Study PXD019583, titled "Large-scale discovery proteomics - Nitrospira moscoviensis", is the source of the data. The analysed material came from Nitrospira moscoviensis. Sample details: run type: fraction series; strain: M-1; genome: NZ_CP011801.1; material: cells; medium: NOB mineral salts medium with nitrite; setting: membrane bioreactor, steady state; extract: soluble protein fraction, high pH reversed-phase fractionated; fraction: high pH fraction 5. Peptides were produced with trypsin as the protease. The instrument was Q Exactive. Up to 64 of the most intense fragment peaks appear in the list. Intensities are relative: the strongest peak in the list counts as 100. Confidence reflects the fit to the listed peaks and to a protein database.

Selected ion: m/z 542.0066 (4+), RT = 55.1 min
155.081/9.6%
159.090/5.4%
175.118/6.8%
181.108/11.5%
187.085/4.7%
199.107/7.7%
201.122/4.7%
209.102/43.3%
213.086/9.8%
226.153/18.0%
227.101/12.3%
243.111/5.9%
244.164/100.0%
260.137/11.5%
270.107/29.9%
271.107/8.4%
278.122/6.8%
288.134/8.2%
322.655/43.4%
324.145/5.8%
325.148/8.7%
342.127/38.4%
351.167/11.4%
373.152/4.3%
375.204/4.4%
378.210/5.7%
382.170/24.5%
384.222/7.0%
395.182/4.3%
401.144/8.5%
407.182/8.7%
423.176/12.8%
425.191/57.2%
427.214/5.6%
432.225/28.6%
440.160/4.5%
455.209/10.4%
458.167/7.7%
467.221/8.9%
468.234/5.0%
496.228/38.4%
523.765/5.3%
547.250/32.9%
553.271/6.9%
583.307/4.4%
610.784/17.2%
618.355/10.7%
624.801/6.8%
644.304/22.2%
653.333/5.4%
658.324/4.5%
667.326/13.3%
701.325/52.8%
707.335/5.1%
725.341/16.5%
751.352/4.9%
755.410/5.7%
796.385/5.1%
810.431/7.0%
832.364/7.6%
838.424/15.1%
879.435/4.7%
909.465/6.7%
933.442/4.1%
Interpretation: TWHAPGTKPEDLMGPDGMPK - secure
Modifications: none
Theoretical neutral mass: 2164.0081 Da
Explained intensity: 76%
Bond coverage: 14 of 19
Order not fixed by the main ion series: T1-W2, P5-T7, P9-E10, P19-K20
Ions assigned:
  155.08 internal PG
  159.09 Imm-W
  181.11 internal HA-CO
  199.11 internal PE-CO
  209.10 internal HA
  213.09 internal PD
  226.15 y2-H2O
  227.10 internal PE
  244.16 y2
  260.14 a2
  270.11 internal GPD
  288.13 b2
  322.66 y6²⁺
  324.15 internal WH
  342.13 internal PED
  351.17 y7²⁺
  375.20 y3
  384.22 internal PGTK
  395.18 internal WHA
  401.14 internal MGPD
  407.18 b3-H2O
  425.19 b3
  432.23 y4
  455.21 internal PEDL
  468.23 a4
  496.23 b4
  547.25 y5
  553.27 b10²⁺
  610.78 b11²⁺
  644.30 y6
  658.32 b12-H2O²⁺
  667.33 b12²⁺
  701.33 y7
  751.35 b7
  832.36 y8
  879.44 b8